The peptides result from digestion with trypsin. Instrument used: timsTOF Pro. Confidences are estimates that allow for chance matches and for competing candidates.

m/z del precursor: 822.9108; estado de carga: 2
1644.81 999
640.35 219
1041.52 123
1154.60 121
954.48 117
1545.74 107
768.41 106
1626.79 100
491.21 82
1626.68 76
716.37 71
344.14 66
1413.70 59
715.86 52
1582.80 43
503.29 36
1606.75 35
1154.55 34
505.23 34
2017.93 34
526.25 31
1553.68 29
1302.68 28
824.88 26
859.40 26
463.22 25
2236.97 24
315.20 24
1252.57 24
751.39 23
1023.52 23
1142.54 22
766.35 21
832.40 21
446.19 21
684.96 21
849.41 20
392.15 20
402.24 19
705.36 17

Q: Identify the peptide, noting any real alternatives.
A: VDEFLSWQHTNIR [99%]

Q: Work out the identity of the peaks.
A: b(3) 344.14 | int. DEF 392.15 | y(3) 402.24 | a(4) 463.22 | b(4) 491.21 | y(4) 503.29 | int. DEFL 505.23 | y(5) 640.35 | y(11)++ 715.86 | y(11)++ isotope 716.37 | y(6)-NH3 751.39 | y(6) 768.41 | b(7)-H2O 859.40 | y(7) 954.48 | y(8)-H2O 1023.52 | y(8) 1041.52 | b(9) 1142.54 | y(9) 1154.60 | y(11)-NH3 1413.70 | y(12) 1545.74 | p 1644.81

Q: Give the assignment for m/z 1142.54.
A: m/z 1142.54 represents b(9), namely the first 9 residues (VDEFLSWQH), charge 1+.

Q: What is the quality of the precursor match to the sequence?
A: Error +0.9 ppm vs. calculated m/z 822.9101.